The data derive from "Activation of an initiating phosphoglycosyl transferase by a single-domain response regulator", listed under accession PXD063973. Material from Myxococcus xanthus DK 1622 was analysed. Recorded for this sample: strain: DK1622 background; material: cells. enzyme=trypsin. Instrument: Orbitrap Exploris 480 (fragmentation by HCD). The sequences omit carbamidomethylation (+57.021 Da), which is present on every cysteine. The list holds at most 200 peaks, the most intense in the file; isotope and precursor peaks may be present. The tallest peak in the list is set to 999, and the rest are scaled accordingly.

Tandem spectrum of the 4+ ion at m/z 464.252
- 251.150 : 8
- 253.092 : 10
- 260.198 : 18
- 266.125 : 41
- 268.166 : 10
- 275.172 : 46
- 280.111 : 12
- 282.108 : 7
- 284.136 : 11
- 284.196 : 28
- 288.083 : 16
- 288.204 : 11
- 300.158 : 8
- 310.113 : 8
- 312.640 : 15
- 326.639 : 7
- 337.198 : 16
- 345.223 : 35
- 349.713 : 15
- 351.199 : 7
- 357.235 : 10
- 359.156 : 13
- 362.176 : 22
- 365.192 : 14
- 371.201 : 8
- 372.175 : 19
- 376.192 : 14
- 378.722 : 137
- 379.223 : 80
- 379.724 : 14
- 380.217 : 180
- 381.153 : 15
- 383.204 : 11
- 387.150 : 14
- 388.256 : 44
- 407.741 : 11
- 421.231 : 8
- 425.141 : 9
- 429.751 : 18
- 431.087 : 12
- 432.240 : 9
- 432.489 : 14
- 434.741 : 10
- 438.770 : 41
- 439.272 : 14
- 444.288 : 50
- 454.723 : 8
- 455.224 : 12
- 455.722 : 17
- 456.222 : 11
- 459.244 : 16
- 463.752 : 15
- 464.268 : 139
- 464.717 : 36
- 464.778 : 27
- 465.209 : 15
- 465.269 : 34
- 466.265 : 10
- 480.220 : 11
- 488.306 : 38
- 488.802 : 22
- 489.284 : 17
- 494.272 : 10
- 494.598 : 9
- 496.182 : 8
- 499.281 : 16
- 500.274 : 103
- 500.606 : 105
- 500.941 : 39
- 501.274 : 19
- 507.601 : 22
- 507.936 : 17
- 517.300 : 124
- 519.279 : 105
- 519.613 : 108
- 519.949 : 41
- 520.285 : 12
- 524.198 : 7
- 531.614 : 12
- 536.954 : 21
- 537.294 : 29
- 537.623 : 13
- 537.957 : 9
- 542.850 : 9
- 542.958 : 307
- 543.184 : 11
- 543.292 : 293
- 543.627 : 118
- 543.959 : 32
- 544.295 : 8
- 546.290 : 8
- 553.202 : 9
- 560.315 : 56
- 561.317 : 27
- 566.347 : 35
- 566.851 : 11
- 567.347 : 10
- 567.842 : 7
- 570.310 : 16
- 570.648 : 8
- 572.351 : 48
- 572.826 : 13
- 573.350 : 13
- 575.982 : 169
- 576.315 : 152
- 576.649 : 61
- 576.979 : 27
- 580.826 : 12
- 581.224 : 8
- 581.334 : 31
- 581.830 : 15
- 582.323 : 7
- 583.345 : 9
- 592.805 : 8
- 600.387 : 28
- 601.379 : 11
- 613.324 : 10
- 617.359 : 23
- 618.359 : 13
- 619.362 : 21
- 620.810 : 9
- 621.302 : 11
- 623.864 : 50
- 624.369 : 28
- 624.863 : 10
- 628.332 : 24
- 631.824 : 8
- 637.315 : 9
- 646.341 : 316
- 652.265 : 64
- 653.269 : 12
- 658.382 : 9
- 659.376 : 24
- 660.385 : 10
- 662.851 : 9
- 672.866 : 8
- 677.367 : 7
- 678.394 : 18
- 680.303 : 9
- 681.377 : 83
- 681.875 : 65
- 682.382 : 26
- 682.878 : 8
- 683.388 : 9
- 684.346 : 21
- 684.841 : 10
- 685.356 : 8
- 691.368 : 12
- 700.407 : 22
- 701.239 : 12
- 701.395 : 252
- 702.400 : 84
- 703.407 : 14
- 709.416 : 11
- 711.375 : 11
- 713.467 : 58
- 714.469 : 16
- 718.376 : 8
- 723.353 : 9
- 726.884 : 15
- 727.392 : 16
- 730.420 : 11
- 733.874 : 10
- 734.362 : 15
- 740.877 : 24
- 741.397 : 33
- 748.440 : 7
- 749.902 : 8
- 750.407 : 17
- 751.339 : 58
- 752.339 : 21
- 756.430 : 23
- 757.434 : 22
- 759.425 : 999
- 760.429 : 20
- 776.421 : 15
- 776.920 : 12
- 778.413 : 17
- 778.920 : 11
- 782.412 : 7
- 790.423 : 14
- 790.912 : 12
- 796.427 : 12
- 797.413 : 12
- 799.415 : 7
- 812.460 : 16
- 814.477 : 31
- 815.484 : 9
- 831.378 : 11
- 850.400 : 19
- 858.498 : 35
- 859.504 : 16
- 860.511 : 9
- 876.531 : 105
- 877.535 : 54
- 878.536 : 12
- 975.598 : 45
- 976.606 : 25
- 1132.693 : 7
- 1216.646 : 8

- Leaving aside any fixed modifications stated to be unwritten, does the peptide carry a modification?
  Yes - deamidation on N7.

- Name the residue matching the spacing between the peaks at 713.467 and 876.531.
  A difference of 163.064 is observed; it matches tyrosine (Y), residue mass 163.063.

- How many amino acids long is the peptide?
  Residues: 18.

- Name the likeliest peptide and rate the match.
  GAVAGHN(+0.98)DGVVYIRPSIK
Probability: 0.98

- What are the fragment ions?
  542.958: y(15)^3
543.292: y(15)^3+i
575.982: y(16)^3
576.315: y(16)^3+i
543.627: y(15)^3+2i
519.613: y(14)^3+i
876.531: y(7)
519.279: y(14)^3
500.606: y(13)^3+i
500.274: y(13)^3
681.377: y(12)^2
681.875: y(12)^2+i
576.649: y(16)^3+2i
713.467: y(6)
877.535: y(7)+i
623.864: y(11)^2
444.288: y(4)
975.598: y(8)
266.125: internal AGH
519.949: y(14)^3+2i
438.770: y(7)^2
500.941: y(13)^3+2i
488.306: y(8)^2
566.347: y(10)^2
741.397: y(13)-NH3^2
543.959: y(15)^3+3i
624.369: y(11)^2+i
600.387: y(5)
576.979: y(16)^3+3i
682.382: y(12)^2+2i
976.606: y(8)+i
501.274: y(13)^3+3i
260.198: y(2)
778.413: y(14)^2
714.469: y(6)+i
288.083: internal N(+0.98)DG
381.153: internal AGHN(+0.98)
365.192: internal VAGH
439.272: y(7)^2+i
387.150: internal N(+0.98)DGV
432.489: y(16)^4+i
878.536: y(7)+2i
520.285: y(14)^3+3i
778.920: y(14)^2+i
566.851: y(10)^2+i
357.235: y(6)^2
567.347: y(10)^2+2i
432.240: y(16)^4
425.141: internal GHN(+0.98)D
682.878: y(12)^2+3i
672.866: y(12)-NH3^2
749.902: y(13)^2
310.113: internal GHN(+0.98)